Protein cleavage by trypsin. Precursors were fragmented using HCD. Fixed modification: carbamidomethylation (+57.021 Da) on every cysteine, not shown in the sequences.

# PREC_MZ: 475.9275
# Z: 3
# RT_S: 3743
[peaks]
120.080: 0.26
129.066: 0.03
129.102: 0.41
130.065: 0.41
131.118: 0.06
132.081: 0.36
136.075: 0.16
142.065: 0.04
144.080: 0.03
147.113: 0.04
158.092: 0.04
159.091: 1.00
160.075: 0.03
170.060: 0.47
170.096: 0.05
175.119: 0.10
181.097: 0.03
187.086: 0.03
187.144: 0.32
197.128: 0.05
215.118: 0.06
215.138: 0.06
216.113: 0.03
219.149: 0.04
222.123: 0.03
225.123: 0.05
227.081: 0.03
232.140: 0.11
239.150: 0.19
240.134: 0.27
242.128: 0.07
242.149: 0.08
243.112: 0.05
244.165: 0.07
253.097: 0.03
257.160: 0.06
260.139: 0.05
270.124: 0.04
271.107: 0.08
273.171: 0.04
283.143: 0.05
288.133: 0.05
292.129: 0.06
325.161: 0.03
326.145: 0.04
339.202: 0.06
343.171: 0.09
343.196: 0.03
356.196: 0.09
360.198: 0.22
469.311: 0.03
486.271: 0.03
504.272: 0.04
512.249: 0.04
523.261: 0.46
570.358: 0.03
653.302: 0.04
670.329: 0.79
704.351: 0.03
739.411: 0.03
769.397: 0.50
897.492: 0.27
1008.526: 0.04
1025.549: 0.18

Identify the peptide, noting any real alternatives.
WTIQKVFYQGR
Probability correct: 0.99

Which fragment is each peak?
- 120.080: immonium F
- 136.075: immonium Y
- 158.092: y1-NH3
- 159.091: immonium W
- 175.119: y1
- 187.144: internal-TI-CO
- 197.128: internal-TI-H2O
- 215.138: internal-TI
- 232.140: y2
- 242.149: internal-IQ
- 257.160: internal-QK
- 260.139: a2
- 270.124: b2-H2O
- 288.133: b2
- 292.129: internal-YQ
- 343.171: y3-NH3
- 343.196: internal-TIQ
- 360.198: y3
- 469.311: internal-IQKV
- 512.249: b4-NH3
- 523.261: y4
- 653.302: y5-NH3
- 670.329: y5
- 739.411: b6-NH3
- 769.397: y6
- 897.492: y7
- 1008.526: y8-NH3
- 1025.549: y8

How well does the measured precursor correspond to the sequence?
By calculation the m/z is 475.9261, which means an error of +2.9 ppm.

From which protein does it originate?
Amine oxidase [copper-containing] 3 (AOC3, Q16853), residues 259 to 269.

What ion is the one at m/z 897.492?
Ion: y7. m/z: 897.492. Corresponds to the last 7 residues (KVFYQGR), charge 1+.